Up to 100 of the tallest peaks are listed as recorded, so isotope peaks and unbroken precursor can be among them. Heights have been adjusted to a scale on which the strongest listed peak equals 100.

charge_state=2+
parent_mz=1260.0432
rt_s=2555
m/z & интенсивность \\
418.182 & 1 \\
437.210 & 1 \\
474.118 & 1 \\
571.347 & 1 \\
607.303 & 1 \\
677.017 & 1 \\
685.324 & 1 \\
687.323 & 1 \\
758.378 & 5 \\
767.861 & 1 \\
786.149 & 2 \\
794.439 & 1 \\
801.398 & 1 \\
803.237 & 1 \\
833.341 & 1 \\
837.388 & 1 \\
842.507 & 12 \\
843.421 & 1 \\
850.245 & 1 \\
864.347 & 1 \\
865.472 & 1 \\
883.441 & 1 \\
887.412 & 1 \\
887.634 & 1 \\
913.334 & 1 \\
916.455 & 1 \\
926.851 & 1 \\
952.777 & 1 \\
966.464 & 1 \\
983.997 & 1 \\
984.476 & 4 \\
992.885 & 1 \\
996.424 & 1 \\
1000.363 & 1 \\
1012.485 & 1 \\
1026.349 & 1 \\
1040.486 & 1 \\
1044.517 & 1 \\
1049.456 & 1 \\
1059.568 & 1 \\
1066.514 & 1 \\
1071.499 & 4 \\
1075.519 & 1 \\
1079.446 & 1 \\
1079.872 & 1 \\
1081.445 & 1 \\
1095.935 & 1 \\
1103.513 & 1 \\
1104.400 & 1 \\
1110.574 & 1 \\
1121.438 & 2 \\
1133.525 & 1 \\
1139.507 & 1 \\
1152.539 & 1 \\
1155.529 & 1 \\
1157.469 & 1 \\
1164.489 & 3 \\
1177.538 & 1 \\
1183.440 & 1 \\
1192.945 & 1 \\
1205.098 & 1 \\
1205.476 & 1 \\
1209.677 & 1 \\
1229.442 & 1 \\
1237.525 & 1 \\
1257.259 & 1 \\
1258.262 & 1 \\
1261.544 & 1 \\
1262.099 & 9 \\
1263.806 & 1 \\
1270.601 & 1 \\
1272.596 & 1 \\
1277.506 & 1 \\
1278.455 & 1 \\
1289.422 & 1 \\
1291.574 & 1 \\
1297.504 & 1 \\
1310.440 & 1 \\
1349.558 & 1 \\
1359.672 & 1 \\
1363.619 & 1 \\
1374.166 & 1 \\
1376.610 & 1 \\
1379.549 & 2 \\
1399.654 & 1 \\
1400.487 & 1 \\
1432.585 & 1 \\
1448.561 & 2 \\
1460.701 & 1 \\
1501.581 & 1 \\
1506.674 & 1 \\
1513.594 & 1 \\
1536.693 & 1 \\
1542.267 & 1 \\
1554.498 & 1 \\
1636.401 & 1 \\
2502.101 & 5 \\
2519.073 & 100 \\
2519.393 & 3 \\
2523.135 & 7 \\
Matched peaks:
758.378 → y8
984.476 → y10
1071.499 → y11
1270.601 → y13
1121.438 → b9
966.464 → y10-H2O
Top hit: YQNLENDEDGAQASPEPDGGVGTR
Certainty: tentative, 60%
Observed mass: 2518.072 Da

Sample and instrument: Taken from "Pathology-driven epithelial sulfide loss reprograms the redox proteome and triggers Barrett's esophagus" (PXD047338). Biological source: Homo sapiens. Conditions of this sample: material: esophageal biopsy. Digestion was done with trypsin. Note that the instrument was timsTOF Pro 2.